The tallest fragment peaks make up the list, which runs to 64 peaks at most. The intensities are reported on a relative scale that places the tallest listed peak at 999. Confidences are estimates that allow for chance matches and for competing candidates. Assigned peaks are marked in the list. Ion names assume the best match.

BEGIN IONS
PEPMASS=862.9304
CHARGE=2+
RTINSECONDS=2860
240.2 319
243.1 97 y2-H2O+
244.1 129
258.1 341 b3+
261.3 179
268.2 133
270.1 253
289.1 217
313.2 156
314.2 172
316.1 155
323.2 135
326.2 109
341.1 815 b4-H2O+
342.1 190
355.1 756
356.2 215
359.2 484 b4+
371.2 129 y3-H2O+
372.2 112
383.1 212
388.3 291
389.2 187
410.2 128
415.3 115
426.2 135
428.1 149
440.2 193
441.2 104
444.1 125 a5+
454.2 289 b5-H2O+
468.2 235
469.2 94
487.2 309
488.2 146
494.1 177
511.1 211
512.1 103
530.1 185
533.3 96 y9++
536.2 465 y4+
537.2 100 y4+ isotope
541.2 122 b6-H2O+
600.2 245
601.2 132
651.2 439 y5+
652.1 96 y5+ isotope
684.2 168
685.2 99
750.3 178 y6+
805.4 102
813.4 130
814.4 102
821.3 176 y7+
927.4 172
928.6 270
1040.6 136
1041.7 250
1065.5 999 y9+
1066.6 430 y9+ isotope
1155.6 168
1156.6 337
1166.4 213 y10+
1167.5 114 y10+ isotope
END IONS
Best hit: ADATISTPFAVDFQNK, firm, 99%
PTMs: none
Formula: C77H117N19O26
Theoretical neutral mass: 1723.8417 Da
Bond coverage: 8 of 15
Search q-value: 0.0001
Protein match: L-cystine-binding protein TcyK (tcyK, O34852)
Order taken from the database: A1-A3, I5-S6, P8-F9, F13-K16

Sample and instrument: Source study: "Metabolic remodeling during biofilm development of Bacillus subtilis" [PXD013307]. The sample was sourced from Bacillus subtilis subsp. subtilis NCIB 3610 = ATCC 6051 = DSM 10. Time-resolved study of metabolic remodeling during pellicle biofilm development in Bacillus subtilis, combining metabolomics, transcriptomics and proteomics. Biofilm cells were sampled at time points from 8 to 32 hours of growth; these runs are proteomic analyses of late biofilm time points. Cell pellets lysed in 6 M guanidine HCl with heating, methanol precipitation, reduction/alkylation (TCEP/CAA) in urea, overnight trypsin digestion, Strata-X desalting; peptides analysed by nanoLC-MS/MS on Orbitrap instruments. Experimental condition: strain: NCIB 3610; material: pellicle biofilm cells; time: 32 h. Enzyme: trypsin. MS2 fragmentation method: HCD. Fragment m/z values are accurate only to about 0.5.